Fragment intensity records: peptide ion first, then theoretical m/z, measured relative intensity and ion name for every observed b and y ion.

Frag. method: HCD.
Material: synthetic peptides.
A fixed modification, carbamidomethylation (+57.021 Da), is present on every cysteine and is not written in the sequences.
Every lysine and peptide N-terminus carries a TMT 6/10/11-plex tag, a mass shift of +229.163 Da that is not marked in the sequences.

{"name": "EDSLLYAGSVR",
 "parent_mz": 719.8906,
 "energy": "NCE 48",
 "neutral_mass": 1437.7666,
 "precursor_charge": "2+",
 "mass_to_charge": [175.119, 274.187, 359.213, 361.219, 418.241, 474.240, 489.278, 561.272, 652.341, 674.356, 765.425, 787.440, 878.509, 950.503, 965.541, 1080.568, 1264.662],
 "intensity": [930, 120, 260, 40, 140, 840, 80, 980, 110, 1000, 100, 620, 30, 90, 270, 60, 40],
 "annotation": ["y1", "y2", "b1", "y3", "y4", "b2", "y5", "b3", "y6", "b4", "y7", "b5", "y8", "b6", "y9", "y10", "b10"]}

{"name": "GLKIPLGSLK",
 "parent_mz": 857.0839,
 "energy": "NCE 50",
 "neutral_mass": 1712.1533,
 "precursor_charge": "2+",
 "mass_to_charge": [287.192, 376.276, 400.276, 422.279, 489.360, 576.392, 633.413, 746.497, 757.534, 843.550, 870.618, 956.634, 967.670, 1080.755],
 "intensity": [990, 460, 830, 30, 140, 90, 210, 80, 1000, 230, 130, 20, 10, 20],
 "annotation": ["b1", "y1", "b2", "y6++", "y2", "y3", "y4", "y5", "b3", "y6", "b4", "y7", "b5", "b6"]}

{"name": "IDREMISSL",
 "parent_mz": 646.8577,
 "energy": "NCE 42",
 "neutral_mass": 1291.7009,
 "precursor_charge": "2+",
 "mass_to_charge": [132.102, 219.134, 306.166, 343.254, 372.216, 437.736, 458.281, 494.278, 537.794, 581.310, 614.382, 743.425, 835.434, 874.465, 950.461, 1074.582],
 "intensity": [765, 1000, 59, 559, 912, 794, 941, 177, 323, 206, 147, 177, 618, 235, 206, 88],
 "annotation": ["y1", "y2", "y3", "b1", "b4++", "b5++", "b2", "b6++", "b7++", "b8++", "b3", "b4", "y7", "b5", "y8", "b7"]}